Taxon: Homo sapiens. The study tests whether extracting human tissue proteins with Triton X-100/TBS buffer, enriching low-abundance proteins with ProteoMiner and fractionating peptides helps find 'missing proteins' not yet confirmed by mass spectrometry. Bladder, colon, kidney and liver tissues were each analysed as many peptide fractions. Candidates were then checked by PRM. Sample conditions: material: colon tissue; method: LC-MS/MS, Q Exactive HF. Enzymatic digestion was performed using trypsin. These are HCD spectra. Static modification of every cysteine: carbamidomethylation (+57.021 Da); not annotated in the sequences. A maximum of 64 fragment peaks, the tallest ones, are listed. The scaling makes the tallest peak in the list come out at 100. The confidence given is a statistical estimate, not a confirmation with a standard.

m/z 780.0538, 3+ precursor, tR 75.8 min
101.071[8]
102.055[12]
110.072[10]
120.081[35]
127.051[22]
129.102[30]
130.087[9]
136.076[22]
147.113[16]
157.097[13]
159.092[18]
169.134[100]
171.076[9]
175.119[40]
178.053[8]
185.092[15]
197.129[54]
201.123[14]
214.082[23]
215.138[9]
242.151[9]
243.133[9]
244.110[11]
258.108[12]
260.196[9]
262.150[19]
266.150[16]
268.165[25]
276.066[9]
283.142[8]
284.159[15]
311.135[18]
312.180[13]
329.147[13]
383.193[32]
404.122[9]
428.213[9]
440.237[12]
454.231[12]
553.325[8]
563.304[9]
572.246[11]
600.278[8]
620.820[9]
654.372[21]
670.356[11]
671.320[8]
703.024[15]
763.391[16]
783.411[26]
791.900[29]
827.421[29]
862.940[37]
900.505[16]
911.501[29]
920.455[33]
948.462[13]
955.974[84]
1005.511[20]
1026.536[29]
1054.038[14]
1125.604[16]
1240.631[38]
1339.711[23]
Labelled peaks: 101.07: imm. Q | 102.06: imm. E | 110.07: imm. H | 157.10: internal SP-CO | 159.09: imm. W | 169.13: internal PV-CO | 175.12: y1+ | 185.09: internal SP | 197.13: internal PV | 214.08: b2-H2O+ | 215.14: internal TL | 242.15: internal LQ | 244.11: internal GW | 258.11: internal ADA | 266.15: internal SPV-H2O | 268.17: internal PVA | 284.16: internal SPV | 311.14: b3-H2O+ | 312.18: y2+ | 329.15: b3+ | 383.19: internal PVAD | 428.21: b4+ | 440.24: y3+ | 454.23: internal PVADA | 553.33: y4+ | 563.30: y9++ | 620.82: y10++ | 654.37: y5+ | 670.36: y11++ | 703.02: y19+++ | 763.39: y12++ | 783.41: y6+ | 791.90: y13++ | 827.42: y14++ | 862.94: y15++ | 911.50: y7+ | 920.46: y16++ | 955.97: y17++ | 1005.51: y18++ | 1026.54: y8+ | 1054.04: y19++ | 1125.60: y9+ | 1240.63: y10+ | 1339.71: y11+
Peptide: [+43.0058]-TSPVADAAGWVDVDKETLQHR, 99%
Precursor mass error: +2.0 ppm
Organism: Homo sapiens